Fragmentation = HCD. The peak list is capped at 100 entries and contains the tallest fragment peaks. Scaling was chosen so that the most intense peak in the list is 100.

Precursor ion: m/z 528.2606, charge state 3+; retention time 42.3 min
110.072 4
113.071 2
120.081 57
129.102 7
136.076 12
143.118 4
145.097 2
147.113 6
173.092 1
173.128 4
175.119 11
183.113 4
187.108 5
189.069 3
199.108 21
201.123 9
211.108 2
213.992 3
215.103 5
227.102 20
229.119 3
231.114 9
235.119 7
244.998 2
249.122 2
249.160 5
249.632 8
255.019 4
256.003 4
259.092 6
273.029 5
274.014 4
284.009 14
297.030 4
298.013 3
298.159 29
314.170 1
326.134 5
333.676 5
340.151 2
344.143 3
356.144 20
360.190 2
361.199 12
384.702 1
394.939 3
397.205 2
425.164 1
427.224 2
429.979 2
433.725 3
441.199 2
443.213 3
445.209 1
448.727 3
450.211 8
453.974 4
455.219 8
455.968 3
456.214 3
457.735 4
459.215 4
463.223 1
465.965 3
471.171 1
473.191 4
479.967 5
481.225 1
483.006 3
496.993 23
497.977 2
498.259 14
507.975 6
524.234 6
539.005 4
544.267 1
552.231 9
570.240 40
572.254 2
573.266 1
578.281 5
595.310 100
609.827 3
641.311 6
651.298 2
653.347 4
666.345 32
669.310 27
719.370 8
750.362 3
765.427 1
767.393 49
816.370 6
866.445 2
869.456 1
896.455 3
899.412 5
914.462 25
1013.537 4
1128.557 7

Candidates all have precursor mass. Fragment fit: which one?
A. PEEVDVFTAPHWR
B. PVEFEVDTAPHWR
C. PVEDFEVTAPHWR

A - PEEVDVFTAPHWR. Matched fragment ions of the b and y series: 18 for A, 10 for B and 11 for C.

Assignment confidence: high, 99%
Peaks accounted for:
y1 +R	175.119
y2 +W	361.199
y3 +H	498.259
y3++	249.632
y4 +P	595.310
y4++	298.159
y5 +A	666.345
y5++	333.676
y6 +T	767.393
y7 +F	914.462
y7++	457.735
y8 +V	1013.537
y9 +D	1128.557
b2 +PE	227.102
b3 +E	356.144
b5 +VD	570.240
b6 +V	669.310
b7 +F	816.370
y3-NH3	481.225
y4-NH3	578.281
y6-NH3	750.362
y7-H2O	896.455
y7-H2O++	448.727
b5-H2O	552.231
b6-H2O	651.298
b8-H2O	899.412
a2	199.108
a6	641.311
internal TA-CO	145.097
internal TA	173.092
internal VD-CO	187.108
internal EV-CO	201.123
internal EV-H2O	211.108
internal VD	215.103
internal EV	229.119
internal FT-H2O	231.114
internal PH	235.119
internal FT	249.122
internal EE	259.092
internal VDV	314.170
internal EVD-H2O	326.134
internal EVD	344.143
internal EVDV	443.213
imm H	110.072
imm F	120.081